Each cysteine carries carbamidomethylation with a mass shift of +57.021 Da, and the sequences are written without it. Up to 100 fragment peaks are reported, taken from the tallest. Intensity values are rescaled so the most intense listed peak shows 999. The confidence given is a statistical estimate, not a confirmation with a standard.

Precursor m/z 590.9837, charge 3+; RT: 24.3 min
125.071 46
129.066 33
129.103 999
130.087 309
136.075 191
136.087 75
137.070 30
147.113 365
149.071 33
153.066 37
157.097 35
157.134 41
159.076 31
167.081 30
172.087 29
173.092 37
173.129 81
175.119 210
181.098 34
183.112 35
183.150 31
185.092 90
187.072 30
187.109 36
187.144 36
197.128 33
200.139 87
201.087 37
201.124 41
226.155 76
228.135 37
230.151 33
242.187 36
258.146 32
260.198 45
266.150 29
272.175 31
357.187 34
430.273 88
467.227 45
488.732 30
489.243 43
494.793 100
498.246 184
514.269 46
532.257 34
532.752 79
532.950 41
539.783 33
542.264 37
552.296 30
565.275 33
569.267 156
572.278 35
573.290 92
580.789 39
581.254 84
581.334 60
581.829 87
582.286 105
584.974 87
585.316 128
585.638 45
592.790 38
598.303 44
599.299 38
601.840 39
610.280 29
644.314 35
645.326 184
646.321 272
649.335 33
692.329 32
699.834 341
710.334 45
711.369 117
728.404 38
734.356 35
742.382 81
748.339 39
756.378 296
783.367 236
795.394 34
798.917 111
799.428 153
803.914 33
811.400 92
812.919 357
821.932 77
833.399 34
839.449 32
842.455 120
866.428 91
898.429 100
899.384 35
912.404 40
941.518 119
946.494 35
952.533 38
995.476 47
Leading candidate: AERPDVDEKRSDLLK
Est. probability: 0.99
Monoisotopic mass: 1769.9272 Da
Explained intensity: 42%
Neutral mass: 1769.929 Da
Order not fixed by the main ion series: A1-E2, P4-D5, V6-D7, K9-D12
Ion assignments: 147.11 is y1; 260.20 is y2; 187.14 is y3++; 430.27 is y7++; 494.79 is y8++; 601.84 is y10++; 201.09 is b2; 357.19 is b3; 569.27 is b5; 783.37 is b7; 912.40 is b8; 699.83 is b12++; 756.38 is b13++; 812.92 is b14++; 129.10 is y1-H2O; 130.09 is y1-NH3; 242.19 is y2-H2O; 803.91 is b14-H2O++; 173.09 is a2; 584.97 is prec-H2O+++

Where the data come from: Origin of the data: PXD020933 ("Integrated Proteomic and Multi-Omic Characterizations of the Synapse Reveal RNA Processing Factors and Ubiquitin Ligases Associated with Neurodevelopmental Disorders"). Species listed for the study: Homo sapiens and Mus musculus. Recorded for this sample: strain: hiPSC-derived induced neurons; material: induced neurons; time: 3 weeks; extract: postsynaptic density fraction. Proteins were cut into peptides with trypsin. Acquisition: HCD on Q Exactive.